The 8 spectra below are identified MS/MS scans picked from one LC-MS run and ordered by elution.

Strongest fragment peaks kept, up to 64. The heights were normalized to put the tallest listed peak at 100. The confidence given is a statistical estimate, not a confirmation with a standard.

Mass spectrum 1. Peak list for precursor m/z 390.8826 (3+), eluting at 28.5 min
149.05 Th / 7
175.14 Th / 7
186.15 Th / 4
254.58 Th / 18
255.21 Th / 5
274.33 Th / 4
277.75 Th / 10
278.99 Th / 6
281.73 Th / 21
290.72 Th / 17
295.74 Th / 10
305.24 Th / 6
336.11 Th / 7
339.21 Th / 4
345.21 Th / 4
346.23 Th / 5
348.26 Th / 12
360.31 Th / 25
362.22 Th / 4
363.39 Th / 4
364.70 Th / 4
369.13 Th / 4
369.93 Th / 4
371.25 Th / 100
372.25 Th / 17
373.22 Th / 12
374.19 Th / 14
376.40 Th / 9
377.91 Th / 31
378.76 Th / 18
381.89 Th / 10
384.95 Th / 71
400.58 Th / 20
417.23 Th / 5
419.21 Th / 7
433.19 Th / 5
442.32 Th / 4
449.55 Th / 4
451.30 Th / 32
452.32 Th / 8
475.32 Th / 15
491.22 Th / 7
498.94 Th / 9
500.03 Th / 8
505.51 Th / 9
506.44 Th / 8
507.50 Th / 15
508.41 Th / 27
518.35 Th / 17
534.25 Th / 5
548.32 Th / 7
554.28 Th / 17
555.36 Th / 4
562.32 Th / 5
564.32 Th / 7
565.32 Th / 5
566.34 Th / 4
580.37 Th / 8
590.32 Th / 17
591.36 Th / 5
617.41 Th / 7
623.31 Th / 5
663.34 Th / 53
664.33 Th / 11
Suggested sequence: [TMTpro]-GWDHPVR [0.99]
Molecular formula: C47[13C]7H80N14[15N]2O13
Monoisotopic mass: 1169.6266 Da
Mass error: -0.6 ppm
Matched intensity: 42%
Bond coverage: 6 of 6
Protein's organism: Homo sapiens
Marked peaks: y1 (175.14); y2 (274.33); y3 (371.25); y4 (508.41); y4++ (254.58); y5 (623.31); b1 (362.22); b2 (548.32); b3 (663.34); b4++ (400.58); b6++ (498.94); p-H2O+++ (384.95); y3 isotope (372.25); b3 isotope (664.33)

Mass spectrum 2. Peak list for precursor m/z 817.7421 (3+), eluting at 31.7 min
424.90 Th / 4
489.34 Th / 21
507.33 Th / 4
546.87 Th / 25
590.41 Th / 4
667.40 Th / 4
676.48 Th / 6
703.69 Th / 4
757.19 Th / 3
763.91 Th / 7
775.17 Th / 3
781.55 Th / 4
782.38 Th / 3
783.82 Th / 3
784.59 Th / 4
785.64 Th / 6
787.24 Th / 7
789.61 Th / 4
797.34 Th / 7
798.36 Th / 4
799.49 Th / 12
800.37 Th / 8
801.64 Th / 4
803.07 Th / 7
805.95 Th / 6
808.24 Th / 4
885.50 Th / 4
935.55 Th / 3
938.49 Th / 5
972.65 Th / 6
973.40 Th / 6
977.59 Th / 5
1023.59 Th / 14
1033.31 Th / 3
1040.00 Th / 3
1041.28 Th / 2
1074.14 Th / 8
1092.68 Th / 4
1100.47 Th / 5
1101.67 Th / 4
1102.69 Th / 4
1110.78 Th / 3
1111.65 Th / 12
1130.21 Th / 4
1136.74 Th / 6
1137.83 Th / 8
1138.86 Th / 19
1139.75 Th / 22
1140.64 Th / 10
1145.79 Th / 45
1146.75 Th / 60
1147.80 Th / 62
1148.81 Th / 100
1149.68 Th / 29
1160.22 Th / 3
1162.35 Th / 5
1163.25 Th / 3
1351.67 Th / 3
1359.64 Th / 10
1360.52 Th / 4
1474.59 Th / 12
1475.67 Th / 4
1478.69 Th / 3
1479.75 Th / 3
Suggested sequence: [TMTpro]-TTC[Carbamidomethyl]MSSQGSDDEQIK[TMTpro]R [0.99]
Molecular formula: C86[13C]14H169N25[15N]4O37S2
Monoisotopic mass: 2450.2027 Da
Mass error: +0.7 ppm
Matched intensity: 22%
Bond coverage: 7 of 15
Protein's organism: Homo sapiens
Marked peaks: y5 (977.59); y6 (1092.68); y6++ (546.87); y9 (1351.67); y9++ (676.48); y11++ (783.82); y15++ (1023.59); b2 (507.33); b5 (885.50); b7 (1100.47); b10 (1359.64); b11 (1474.59); b15++ (1138.86); y2-NH3 (590.41); b2-H2O or y5++ (489.34); b10 isotope (1360.52); b11 isotope (1475.67)

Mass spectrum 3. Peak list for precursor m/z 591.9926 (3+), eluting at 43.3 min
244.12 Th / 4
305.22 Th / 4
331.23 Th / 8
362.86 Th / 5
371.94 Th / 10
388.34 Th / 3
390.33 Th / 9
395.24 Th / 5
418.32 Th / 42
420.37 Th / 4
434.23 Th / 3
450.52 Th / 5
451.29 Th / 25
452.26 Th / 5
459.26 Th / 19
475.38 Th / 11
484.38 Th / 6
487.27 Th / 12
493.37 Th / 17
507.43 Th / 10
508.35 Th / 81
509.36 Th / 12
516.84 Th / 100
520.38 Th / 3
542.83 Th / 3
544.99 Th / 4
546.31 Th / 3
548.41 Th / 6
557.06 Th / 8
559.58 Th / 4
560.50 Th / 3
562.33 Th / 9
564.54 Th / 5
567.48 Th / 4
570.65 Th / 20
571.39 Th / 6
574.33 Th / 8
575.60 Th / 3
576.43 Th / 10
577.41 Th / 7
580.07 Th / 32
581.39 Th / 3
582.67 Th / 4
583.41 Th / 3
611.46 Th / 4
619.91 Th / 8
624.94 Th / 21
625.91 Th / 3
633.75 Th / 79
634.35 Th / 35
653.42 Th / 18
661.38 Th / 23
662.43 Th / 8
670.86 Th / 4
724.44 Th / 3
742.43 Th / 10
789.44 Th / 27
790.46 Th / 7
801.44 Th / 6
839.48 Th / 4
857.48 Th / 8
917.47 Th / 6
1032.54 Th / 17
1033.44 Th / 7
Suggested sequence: [TMTpro]-EQVQQDFSGK[TMTpro] [0.99]
Molecular formula: C65[13C]14H126N16[15N]4O25
Monoisotopic mass: 1772.9554 Da
Mass error: +0.3 ppm
Matched intensity: 61%
Bond coverage: 8 of 9
Protein's organism: Homo sapiens
Marked peaks: y1 (451.29); y2 (508.35); y4 (742.43); y4++ (371.94); y5 (857.48); y6++ (493.37); y9++ (670.86); b1 (434.23); b2 (562.33); b3 (661.38); b4 (789.44); b5 (917.47); b5++ (459.26); b6 (1032.54); b6++ (516.84); b8++ (633.75); y4-H2O (724.44); y5-H2O (839.48); b8-H2O++ (624.94); b9-H2O++ (653.42); y1 isotope (452.26); y2 isotope (509.36); b4 isotope (790.46); b6 isotope (1033.44)

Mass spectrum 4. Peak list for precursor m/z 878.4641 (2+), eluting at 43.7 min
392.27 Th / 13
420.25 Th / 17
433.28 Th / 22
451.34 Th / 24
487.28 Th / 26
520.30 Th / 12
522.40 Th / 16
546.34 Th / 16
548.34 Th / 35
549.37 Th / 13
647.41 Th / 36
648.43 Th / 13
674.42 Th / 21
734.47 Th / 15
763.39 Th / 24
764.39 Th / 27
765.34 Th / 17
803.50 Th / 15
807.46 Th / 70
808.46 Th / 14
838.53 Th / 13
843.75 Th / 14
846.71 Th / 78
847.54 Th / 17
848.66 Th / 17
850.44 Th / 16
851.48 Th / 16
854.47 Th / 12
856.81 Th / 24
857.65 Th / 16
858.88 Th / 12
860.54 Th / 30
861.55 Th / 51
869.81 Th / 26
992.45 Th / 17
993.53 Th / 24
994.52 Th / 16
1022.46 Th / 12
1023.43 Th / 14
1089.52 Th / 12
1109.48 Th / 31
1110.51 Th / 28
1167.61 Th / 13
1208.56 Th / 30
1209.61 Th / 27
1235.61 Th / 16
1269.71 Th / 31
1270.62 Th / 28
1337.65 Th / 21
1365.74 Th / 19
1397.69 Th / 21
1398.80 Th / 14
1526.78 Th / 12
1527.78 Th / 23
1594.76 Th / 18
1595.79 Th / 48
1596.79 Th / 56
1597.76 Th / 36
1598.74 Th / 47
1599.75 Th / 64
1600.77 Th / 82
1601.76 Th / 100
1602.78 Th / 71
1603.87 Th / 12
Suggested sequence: [TMTpro]-SGVVSSATFEQPSR [0.99]
Molecular formula: C69[13C]7H123N19[15N]2O26
Monoisotopic mass: 1754.9124 Da
Mass error: +0.7 ppm
Matched intensity: 27%
Bond coverage: 7 of 13
Protein's organism: Homo sapiens
Marked peaks: y4 (487.28); y6 (763.39); y9 (1022.46); y10 (1109.48); y11 (1208.56); b1 (392.27); b3 (548.34); b4 (647.41); b5 (734.47); b8 (993.53); b10 (1269.71); b11 (1397.69); b6-H2O (803.50); a3 (520.30); b3 isotope (549.37); b4 isotope (648.43); b8 isotope (994.52); y10 isotope (1110.51); y11 isotope (1209.61); b10 isotope (1270.62); b11 isotope (1398.80)

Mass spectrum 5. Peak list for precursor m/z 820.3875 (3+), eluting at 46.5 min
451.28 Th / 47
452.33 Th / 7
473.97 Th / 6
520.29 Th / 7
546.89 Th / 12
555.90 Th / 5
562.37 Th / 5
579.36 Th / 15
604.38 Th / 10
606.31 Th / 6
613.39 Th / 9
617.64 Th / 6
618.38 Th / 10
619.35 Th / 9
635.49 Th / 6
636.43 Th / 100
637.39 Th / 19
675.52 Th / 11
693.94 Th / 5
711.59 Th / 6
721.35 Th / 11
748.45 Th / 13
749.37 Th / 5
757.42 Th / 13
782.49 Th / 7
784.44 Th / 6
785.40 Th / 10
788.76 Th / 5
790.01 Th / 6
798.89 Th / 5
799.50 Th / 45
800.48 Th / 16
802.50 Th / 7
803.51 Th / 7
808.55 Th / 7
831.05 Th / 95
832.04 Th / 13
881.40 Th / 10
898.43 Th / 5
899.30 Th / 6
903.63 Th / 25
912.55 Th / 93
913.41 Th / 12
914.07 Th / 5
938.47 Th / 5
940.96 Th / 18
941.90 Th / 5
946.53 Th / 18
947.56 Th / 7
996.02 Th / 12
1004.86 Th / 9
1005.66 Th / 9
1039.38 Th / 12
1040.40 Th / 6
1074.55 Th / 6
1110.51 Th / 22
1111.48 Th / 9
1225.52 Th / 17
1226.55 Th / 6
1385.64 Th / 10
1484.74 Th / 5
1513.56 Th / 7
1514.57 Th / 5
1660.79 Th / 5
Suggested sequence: [TMTpro]-ATEDC[Carbamidomethyl]GTADC[Carbamidomethyl]QFYGQK[TMTpro] [0.99]
Molecular formula: C91[13C]14H161N23[15N]4O36S2
Monoisotopic mass: 2458.1390 Da
Mass error: +0.7 ppm
Matched intensity: 84%
Bond coverage: 13 of 15
Protein's organism: Homo sapiens
Marked peaks: y1 (451.28); y2 (579.36); y3 (636.43); y4 (799.50); y5 (946.53); y5++ (473.97); y6 (1074.55); y8++ (675.52); y11++ (790.01); b3 (606.31); b4 (721.35); b5 (881.40); b6 (938.47); b7 (1039.38); b8 (1110.51); b8++ (555.90); b9 (1225.52); b9++ (613.39); b10 (1385.64); b11 (1513.56); b11++ (757.42); b12 (1660.79); b12++ (831.05); b13++ (912.55); b14++ (940.96); b15++ (1004.86); y2-NH3 (562.37); y3-H2O (618.38); y4-NH3 (782.49); b8-H2O++ (546.89); b9-H2O++ (604.38); b11-H2O++ (748.45); b13-H2O++ (903.63); b15-H2O++ (996.02); y1 isotope (452.33); y3 isotope (637.39); y4 isotope (800.48); y5 isotope (947.56); b7 isotope (1040.40); b8 isotope (1111.48); b9 isotope (1226.55); b11 isotope (1514.57)

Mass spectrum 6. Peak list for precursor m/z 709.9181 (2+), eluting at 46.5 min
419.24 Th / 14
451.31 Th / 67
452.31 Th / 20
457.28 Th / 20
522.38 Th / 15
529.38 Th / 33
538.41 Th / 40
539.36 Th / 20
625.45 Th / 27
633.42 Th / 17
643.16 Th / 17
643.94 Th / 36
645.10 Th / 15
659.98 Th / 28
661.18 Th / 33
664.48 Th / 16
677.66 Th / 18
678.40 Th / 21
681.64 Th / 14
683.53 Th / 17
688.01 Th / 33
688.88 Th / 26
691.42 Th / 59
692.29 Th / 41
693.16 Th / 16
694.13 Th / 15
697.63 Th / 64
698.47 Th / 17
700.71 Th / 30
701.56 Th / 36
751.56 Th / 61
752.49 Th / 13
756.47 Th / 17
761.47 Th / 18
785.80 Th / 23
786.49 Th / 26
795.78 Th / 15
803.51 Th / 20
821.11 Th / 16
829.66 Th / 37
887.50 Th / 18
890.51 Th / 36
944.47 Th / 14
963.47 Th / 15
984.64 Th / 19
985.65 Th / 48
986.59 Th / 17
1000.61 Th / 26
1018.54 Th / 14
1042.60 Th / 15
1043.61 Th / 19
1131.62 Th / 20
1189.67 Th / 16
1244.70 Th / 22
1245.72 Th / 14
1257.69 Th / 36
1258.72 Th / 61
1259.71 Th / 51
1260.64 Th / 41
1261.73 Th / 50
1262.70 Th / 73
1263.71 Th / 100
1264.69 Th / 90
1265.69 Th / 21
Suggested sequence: [TMTpro]-NLTQEQLIR [0.90]
Molecular formula: C55[13C]7H108N16[15N]2O19
Monoisotopic mass: 1417.8214 Da
Mass error: +0.2 ppm
Matched intensity: 13%
Bond coverage: 8 of 8
Protein's organism: Homo sapiens
Marked peaks: y4 (529.38); y6 (786.49); y7 (887.50); y8 (1000.61); b1 (419.24); b3 (633.42); b4 (761.47); b5 (890.51); b6 (1018.54); b7 (1131.62); b8 (1244.70); b8 isotope (1245.72)

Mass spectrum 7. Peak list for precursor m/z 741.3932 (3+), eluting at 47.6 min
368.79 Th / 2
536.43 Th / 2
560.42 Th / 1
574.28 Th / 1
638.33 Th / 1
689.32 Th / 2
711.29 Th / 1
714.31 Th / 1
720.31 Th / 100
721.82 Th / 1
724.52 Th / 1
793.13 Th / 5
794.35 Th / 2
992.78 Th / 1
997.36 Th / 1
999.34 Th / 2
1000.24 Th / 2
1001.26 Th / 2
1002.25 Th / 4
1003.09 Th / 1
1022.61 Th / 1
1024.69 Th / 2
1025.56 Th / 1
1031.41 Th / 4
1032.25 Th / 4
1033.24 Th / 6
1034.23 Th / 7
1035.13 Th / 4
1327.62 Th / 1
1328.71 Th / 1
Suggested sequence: [TMTpro]-AM[Oxidation]DTLGIEYGDK[TMTpro]ER [0.90]
Molecular formula: C83[13C]14H158N20[15N]4O32S
Monoisotopic mass: 2221.1546 Da
Mass error: +1.4 ppm
Matched intensity: 8%
Bond coverage: 5 of 13
Protein's organism: Homo sapiens
Marked peaks: y3++ (368.79); y6++ (536.43); y11++ (793.13); b3 (638.33); b7 (1022.61); b13++ (1024.69)

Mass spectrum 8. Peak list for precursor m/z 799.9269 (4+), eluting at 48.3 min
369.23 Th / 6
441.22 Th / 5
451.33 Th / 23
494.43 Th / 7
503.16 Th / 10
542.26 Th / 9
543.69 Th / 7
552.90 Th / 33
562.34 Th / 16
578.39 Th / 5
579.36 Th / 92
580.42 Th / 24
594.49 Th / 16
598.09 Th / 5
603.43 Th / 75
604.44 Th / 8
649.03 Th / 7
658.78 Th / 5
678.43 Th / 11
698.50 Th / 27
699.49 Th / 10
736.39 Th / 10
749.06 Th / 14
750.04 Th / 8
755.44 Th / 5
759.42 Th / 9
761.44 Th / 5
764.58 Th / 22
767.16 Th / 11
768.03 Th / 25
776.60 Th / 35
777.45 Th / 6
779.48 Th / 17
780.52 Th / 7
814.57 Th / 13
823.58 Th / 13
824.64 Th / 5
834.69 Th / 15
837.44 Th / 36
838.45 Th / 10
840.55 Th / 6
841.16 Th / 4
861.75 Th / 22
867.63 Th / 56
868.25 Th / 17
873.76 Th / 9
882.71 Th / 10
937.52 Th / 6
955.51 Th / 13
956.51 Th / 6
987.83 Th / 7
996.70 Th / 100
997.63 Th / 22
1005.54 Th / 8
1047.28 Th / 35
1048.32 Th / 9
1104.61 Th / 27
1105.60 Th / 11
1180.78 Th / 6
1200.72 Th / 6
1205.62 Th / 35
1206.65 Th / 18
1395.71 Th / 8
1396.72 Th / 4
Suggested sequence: [TMTpro]-DSTQTPAVTPQSQPATTDSTVTVQK[TMTpro] [0.90]
Molecular formula: C123[13C]14H228N32[15N]4O50
Monoisotopic mass: 3195.6756 Da
Mass error: +0.9 ppm
Matched intensity: 61%
Bond coverage: 11 of 24
Protein's organism: Homo sapiens
Marked peaks: y1 (451.33); y2 (579.36); y3 (678.43); y4 (779.48); y12++ (776.60); y13++ (840.55); y16++ (996.70); y17++ (1047.28); y20++ (1180.78); b4 (736.39); b5 (837.44); b7 (1005.54); b8 (1104.61); b8++ (552.90); b9 (1205.62); b9++ (603.43); b12++ (759.42); b13++ (823.58); y2-NH3 (562.34); y4-H2O (761.44); b13-H2O++ (814.57); b21-H2O++ (1200.72); y2 isotope (580.42); y4 isotope (780.52); b5 isotope (838.45); b8 isotope (1105.60); b9 isotope (1206.65)

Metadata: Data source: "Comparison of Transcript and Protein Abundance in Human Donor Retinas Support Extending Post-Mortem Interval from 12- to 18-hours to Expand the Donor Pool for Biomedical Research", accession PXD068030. Species: Homo sapiens. The sample: material: retina (macular punch inferior to fovea); mixed in multiplex: post-mortem interval 12 h and 18 h, 7 donors; fraction: high pH fraction 21% acetonitrile. Protease used: trypsin. Instrument: Orbitrap Eclipse, CID. Fragment tolerance: 0.5 m/z.